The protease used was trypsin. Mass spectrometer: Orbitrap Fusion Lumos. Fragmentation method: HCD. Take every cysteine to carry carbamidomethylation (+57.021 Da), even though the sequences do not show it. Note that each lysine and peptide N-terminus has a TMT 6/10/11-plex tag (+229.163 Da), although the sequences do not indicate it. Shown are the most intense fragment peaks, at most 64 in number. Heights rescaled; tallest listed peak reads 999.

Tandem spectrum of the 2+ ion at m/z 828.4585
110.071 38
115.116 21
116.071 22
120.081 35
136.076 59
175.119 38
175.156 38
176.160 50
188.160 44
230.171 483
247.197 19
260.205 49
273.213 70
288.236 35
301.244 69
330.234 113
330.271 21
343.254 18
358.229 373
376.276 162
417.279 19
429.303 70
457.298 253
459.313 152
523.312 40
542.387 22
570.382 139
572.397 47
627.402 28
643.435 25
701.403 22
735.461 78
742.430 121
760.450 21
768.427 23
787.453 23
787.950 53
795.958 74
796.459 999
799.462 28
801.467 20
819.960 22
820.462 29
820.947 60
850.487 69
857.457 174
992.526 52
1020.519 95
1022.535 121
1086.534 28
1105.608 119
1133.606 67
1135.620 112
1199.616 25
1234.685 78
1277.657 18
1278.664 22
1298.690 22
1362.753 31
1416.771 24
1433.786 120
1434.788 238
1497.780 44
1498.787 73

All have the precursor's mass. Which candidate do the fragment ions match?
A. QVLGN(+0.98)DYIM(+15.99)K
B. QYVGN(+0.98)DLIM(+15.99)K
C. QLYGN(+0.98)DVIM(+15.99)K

Candidate A. Matches among the b and y ions: 14 for A, 7 for B and 9 for C.

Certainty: 0.99
Assignments:
m/z 796.459: prec-CH4SO^2
m/z 230.171: whole tag
m/z 358.229: b1
m/z 457.298: b2
m/z 857.457: b6
m/z 376.276: y1
m/z 459.313: y2-CH4SO
m/z 570.382: b3
m/z 1022.535: y7-CH4SO
m/z 742.430: b5
m/z 1105.608: a8
m/z 330.234: a1
m/z 1135.620: y8-CH4SO
m/z 1020.519: b7
m/z 1234.685: y9-CH4SO
m/z 735.461: y4-CH4SO
m/z 429.303: a2
m/z 850.487: y5-CH4SO
m/z 1133.606: b8
m/z 136.076: immonium Y
m/z 992.526: a7
m/z 572.397: y3-CH4SO
m/z 523.312: y2
m/z 1086.534: y7
m/z 627.402: b4
m/z 799.462: y4
m/z 1199.616: y8
m/z 1298.690: y9
m/z 542.387: a3